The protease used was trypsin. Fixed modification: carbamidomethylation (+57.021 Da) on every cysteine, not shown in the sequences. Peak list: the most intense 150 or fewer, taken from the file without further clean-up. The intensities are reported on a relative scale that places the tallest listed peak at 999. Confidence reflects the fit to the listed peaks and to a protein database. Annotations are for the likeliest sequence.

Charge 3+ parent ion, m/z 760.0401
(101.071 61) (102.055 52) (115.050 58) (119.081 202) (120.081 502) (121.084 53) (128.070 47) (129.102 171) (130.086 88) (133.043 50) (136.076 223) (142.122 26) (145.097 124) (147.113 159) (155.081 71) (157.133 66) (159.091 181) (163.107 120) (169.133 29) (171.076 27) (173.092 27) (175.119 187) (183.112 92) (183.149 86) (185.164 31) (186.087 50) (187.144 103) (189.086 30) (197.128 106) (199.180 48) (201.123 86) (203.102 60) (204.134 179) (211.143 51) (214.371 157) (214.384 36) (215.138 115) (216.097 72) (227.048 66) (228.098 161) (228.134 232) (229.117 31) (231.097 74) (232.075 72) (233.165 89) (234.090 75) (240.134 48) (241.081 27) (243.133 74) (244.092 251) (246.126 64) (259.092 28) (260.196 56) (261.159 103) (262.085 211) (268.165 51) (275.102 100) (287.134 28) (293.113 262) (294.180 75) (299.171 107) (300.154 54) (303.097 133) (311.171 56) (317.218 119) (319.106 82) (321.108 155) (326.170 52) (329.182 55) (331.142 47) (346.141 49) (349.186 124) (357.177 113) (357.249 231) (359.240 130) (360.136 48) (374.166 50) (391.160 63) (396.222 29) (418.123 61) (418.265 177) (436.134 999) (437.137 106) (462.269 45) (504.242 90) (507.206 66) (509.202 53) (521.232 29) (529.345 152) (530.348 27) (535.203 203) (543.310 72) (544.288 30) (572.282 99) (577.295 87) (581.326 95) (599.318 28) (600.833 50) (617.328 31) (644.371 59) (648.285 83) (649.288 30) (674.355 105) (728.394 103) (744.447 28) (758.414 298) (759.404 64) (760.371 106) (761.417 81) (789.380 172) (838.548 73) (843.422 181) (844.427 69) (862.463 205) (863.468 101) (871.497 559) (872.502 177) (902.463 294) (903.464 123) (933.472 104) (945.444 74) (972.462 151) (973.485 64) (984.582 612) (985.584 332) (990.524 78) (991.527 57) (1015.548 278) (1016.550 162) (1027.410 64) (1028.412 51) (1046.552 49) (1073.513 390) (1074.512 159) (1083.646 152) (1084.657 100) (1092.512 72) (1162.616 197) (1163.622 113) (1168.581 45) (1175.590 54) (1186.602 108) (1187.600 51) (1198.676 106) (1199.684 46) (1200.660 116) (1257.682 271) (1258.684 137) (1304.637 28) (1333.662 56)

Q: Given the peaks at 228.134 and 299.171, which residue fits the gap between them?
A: The step is 71.037; alanine (A) has residue mass 71.037 and matches it.

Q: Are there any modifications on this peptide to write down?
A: No, none.

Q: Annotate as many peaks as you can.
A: 101.071 -> a2+, 102.055 -> Imm-E, 120.081 -> Imm-F, 121.084 -> Imm-F iso1, 129.102 -> y1-H2O+, 130.086 -> y1-NH3+, 133.043 -> Imm-C(cam), 136.076 -> Imm-Y, 147.113 -> y1+, 201.123 -> y4-NH3++, 204.134 -> y2+, 228.134 -> b3+, 287.134 -> TGQ internal, 299.171 -> b4+, 317.218 -> y3+, 331.142 -> VAC internal, 374.166 -> STGQ internal, 418.265 -> y4+, 544.288 -> a6+, 572.282 -> b6+, 581.326 -> y5+, 728.394 -> y6+, 843.422 -> y7+, 844.427 -> y7+ iso1, 945.444 -> b10+, 972.462 -> y8+, 1073.513 -> y9+, 1074.512 -> y9+ iso1, 1092.512 -> b11+, 1168.581 -> y10-H2O+, 1186.602 -> y10+, 1187.600 -> y10+ iso1, 1333.662 -> y11+

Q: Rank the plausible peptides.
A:
* GAVACISTGQFLTEDFYTLGK [99%]